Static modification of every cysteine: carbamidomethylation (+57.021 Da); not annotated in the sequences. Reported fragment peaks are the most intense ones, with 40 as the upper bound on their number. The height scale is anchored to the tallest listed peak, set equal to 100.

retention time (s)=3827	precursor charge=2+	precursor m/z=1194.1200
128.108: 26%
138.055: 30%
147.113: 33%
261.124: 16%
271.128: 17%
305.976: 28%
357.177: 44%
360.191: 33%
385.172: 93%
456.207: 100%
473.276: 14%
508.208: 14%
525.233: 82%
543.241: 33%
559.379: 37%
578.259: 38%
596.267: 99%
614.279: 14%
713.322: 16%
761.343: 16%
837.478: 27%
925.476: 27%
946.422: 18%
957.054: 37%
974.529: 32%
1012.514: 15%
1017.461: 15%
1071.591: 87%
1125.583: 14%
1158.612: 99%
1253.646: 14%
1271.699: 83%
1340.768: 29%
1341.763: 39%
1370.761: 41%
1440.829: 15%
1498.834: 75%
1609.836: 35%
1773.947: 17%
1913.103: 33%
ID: (+42.01)-LDNASAFQGAVISPHYDSLLVK
Assignment confidence: very likely, 90%
PTMs: acetylation on the N-terminus
Formula: C108H167N27O34
Calculated monoisotopic mass: 2386.2169 Da
Intensity explained: 74%
Cleavages seen: 16 of 21
Protein: Pyruvate carboxylase, mitochondrial (PC, P11498)
Location: 407-428
Fragment matches: 128.108 -> a1; 147.113 -> y1; 271.128 -> b2; 357.177 -> a3; 385.172 -> b3; 456.207 -> b4; 525.233 -> b5-H2O; 543.241 -> b5; 559.379 -> y5; 596.267 -> b6-H2O; 614.279 -> b6; 713.322 -> PHYDSL internal; 761.343 -> b7; 837.478 -> y7; 946.422 -> b9; 974.529 -> y8; 1017.461 -> b10; 1071.591 -> y9; 1158.612 -> y10; 1271.699 -> y11; 1370.761 -> y12; 1498.834 -> y14; 1609.836 -> y15-NH3; 1773.947 -> y16

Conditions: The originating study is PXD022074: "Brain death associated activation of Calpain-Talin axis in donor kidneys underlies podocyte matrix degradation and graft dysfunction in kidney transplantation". Biological source: Homo sapiens. Conditions of this sample: run type: fraction series; material: kidney cortex biopsy, pooled; fraction: gel slice 06. The proteins were cleaved with trypsin. MS/MS acquired on Q Exactive HF.